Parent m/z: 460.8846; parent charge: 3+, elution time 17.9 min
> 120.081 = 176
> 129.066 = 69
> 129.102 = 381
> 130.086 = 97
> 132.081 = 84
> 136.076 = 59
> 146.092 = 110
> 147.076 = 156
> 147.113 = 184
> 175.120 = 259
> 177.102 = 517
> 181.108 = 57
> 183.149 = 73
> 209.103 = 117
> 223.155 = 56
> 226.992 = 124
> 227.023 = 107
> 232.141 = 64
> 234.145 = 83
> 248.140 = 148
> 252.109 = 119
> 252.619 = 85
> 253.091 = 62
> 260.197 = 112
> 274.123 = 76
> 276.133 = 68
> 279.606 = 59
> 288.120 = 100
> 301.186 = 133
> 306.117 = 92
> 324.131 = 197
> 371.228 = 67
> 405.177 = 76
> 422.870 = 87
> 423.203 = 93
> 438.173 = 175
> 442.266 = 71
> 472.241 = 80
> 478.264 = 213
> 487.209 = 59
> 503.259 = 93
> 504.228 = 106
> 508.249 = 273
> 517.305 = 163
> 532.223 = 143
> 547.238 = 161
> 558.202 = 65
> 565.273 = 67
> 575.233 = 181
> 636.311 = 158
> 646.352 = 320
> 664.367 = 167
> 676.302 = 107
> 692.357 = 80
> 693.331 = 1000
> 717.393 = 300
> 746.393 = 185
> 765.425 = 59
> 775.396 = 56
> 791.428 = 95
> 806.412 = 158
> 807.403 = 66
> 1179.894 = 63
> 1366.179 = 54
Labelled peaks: [(175.120, "y1 +R"), (508.249, "y4 +GFE"), (636.311, "y5 +Q"), (693.331, "y6 +G"), (806.412, "y7 +I"), (472.241, "y8(2+) +H"), (565.273, "y10(2+) +AD"), (422.870, "y11(3+) +H"), (252.109, "b2 +[+43.0058]-AH"), (438.173, "b4 +AD"), (575.233, "b5 +H"), (288.120, "b5(2+)"), (676.302, "y6-17"), (547.238, "a5"), (324.131, "int. HAD"), (120.081, "F immonium"), (423.203, "y11(3+)+i")]
Proposed sequence: [+43.0058]-AHADHIGQGFER
Estimated confidence: good
Other contenders: none in contention
Calculated mass: 1379.6331 Da; Precursor mass error: -0.8 ppm; Intensity explained: 37%; Bond coverage: 8 of 11; Taxon: Homo sapiens

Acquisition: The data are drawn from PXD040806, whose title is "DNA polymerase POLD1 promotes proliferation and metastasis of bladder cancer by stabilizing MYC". The sample material stems from Homo sapiens. The sample: strain: HEK 293T; material: cells; extract: anti-Flag immunoprecipitate. Digestion enzyme: trypsin. The fragmentation method was HCD, and the measurements were made on Orbitrap Exploris 480.